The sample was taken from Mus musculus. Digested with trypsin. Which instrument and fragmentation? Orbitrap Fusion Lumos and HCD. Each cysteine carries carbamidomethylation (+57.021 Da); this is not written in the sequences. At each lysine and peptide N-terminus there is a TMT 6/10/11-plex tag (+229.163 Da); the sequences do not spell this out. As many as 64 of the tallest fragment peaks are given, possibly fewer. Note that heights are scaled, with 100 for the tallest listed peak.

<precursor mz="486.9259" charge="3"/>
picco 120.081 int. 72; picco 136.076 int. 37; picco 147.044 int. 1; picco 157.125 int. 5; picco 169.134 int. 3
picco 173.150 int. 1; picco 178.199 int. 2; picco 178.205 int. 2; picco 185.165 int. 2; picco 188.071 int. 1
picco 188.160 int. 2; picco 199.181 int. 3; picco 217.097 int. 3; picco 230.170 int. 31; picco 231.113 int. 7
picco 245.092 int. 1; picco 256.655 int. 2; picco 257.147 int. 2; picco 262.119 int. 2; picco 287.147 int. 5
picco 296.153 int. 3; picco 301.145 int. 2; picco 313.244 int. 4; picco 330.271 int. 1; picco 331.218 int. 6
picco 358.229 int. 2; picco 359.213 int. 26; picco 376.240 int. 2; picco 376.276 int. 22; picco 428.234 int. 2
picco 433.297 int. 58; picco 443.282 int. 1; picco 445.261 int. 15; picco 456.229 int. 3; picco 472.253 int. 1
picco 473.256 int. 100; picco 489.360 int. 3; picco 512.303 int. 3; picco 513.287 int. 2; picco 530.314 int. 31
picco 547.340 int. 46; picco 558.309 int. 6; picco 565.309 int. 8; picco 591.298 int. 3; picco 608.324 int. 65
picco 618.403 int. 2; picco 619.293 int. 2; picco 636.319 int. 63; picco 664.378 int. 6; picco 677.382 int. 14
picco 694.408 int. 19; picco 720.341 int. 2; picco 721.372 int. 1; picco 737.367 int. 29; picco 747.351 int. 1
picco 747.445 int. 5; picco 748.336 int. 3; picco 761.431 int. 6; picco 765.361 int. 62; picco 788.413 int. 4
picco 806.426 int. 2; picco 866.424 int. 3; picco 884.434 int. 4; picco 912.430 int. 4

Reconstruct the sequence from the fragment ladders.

The 3+ precursor ion, m/z 486.9259, has neutral mass 1457.756 Da.

y series, C-terminal end first, starting from the mass of water plus a proton (19.018):
y1 376.276: +357.258 = K(+229.16)
y2 433.297: +57.021 = G
y3 547.340: +114.043 = N
y4 694.408: +147.068 = F
Mass difference, last y ion to MH+: 764.36 = an unresolved gap

The b-ion series, read from the N-terminus, with a start of 1.007 (one proton):
b1 359.213: +358.206 = E with the terminal +229.16
b2 473.256: +114.043 = N
b3 636.319: +163.063 = Y
b4 765.361: +129.042 = E
b5 912.430: +147.069 = F
Last b -> MH+ - H2O (whole peptide): 528.32 = an unresolved gap

The assignment is ENYEFNGK, and calculation gives its mass as 1457.756 Da.

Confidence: 99%
Interpreted peaks: {"376.276": "y1", "433.297": "y2", "547.340": "y3", "694.408": "y4", "359.213": "b1", "473.256": "b2", "636.319": "b3", "765.361": "b4", "912.430": "b5", "530.314": "y3-NH3", "677.382": "y4-NH3", "806.426": "y5-NH3", "456.229": "b2-NH3", "619.293": "b3-NH3", "747.351": "b4-H2O", "748.336": "b4-NH3", "331.218": "a1", "445.261": "a2", "608.324": "a3", "737.367": "a4", "884.434": "a5", "262.119": "int FN", "120.081": "immonium F", "136.076": "immonium Y", "230.170": "whole tag"}